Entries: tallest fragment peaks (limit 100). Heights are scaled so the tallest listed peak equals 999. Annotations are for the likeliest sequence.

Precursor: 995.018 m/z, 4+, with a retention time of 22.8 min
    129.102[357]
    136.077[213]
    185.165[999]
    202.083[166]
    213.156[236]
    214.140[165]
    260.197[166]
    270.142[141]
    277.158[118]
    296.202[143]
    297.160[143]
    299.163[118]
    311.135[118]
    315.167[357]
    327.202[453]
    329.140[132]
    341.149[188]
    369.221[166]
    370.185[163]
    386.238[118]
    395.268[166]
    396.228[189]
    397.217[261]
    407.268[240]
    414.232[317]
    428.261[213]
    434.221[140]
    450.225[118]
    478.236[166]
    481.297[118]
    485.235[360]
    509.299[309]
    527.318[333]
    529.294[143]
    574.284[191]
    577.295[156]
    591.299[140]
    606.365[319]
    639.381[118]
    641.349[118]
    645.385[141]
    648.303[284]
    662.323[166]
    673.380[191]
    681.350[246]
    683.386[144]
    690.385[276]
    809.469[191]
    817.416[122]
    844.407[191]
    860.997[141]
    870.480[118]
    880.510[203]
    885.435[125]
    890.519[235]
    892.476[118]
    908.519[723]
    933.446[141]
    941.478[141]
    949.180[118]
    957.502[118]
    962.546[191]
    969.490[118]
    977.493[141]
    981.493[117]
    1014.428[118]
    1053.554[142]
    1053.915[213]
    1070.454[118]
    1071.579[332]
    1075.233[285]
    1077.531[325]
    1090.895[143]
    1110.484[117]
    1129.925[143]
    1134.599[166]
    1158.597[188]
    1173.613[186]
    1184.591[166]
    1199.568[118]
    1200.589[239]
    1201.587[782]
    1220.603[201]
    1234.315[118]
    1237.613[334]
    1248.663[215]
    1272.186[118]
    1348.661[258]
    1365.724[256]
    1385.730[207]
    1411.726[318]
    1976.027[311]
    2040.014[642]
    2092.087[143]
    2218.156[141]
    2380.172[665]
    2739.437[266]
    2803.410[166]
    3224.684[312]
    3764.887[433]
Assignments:
- y1-H2O, 129.10
- imm Y, 136.08
- a2, 185.17
- b2, 213.16
- y2, 260.20
- internal NSL, 315.17
- b3, 327.20
- a4, 386.24
- b4-H2O, 396.23
- y3, 407.27
- b4, 414.23
- internal PDGSK, 485.24
- b5-H2O, 509.30
- b5, 527.32
- y5, 606.37
- b6, 690.39
- b8-NH3, 885.44
- b9-H2O, 941.48
- y8, 962.55
- y18++, 1077.53
- y10-NH3, 1220.60
- y10, 1237.61
- y11, 1365.72
- y17-CH4SO, 1976.03
- y17, 2040.01
- y20, 2380.17
- y24-CH4SO, 2739.44
- y24, 2803.41
- y33, 3764.89
Best candidate: LVNSLYPDGSKPVKVPENPPSM(+15.99)VFKQM(+15.99)EQVAQFLK (confidence 90%)
Mods: oxidation on M22 and oxidation on M27; Matched intensity: 42%; Bonds covered: 15 of 34; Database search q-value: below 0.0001; From protein: Transgelin (TAGLN, Q01995); Location: 65-99; Taxon: Homo sapiens; Observed mass: 3976.043 Da; Stretches of unproven order: L1-V2, P7-K11, P12-V15, P16-E17, P19-F24, Q26-M27, E28-V30, A31-Q32, L34-K35

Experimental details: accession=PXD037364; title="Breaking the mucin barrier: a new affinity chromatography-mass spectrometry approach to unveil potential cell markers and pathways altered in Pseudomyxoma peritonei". Species listed for the study: Homo sapiens and Trypanosoma cruzi cruzi. Protein digestion was performed with trypsin. These spectra were measured on TripleTOF 6600.